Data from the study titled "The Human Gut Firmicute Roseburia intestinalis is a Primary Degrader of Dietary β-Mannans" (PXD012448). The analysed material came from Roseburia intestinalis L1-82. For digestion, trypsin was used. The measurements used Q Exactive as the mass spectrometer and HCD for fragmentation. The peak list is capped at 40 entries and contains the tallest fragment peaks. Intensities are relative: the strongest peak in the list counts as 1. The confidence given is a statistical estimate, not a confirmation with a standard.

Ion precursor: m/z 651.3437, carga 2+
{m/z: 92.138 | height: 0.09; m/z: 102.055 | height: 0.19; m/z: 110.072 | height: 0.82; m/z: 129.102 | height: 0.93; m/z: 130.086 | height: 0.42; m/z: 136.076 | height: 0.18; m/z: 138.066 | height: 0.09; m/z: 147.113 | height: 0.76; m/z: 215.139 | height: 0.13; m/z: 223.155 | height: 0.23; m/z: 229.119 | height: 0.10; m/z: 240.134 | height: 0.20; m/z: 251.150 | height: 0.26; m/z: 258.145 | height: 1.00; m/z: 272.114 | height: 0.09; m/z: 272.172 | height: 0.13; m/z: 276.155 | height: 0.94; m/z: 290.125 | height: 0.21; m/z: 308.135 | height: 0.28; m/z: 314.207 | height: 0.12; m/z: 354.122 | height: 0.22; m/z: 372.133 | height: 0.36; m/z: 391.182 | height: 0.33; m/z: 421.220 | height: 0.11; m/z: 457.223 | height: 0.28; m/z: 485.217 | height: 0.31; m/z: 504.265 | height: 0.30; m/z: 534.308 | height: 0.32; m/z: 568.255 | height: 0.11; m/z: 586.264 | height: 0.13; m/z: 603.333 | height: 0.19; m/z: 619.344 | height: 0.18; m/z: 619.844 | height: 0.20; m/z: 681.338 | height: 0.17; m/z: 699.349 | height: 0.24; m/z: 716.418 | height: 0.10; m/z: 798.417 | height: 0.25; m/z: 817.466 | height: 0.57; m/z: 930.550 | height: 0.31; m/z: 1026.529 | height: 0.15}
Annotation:
147.113 → y1
276.155 → y2
391.182 → y3
504.265 → y4
603.333 → y5
716.418 → y6
817.466 → y7
930.550 → y8
534.308 → y9 2+
372.133 → b3
485.217 → b4
586.264 → b5
699.349 → b6
798.417 → b7
1026.529 → b9
129.102 → y1-H2O
130.086 → y1-NH3
258.145 → y2-H2O
308.135 → b3-CH4SO
354.122 → b3-H2O
421.220 → b4-CH4SO
568.255 → b5-H2O
681.338 → b6-H2O
457.223 → a4
619.344 → precursor-CH4SO 2+
215.139 → internal IT
223.155 → internal HI-CO
229.119 → internal LD
251.150 → internal HI
314.207 → internal TIV
102.055 → imm(E)
110.072 → imm(H)
619.844 → precursor-CH4SO 2+ isotope
Proposed sequence: M(ox)SHITIVLDEK
Confidence: secure
Mods: oxidation on M1
Formula: C56H96N14O19S
Calculated mass: 1300.6697 Da
Precursor error: +2.4 ppm
Bond coverage: 9 of 10
Source protein: Large ribosomal subunit protein uL22 (rplV, C7GD00)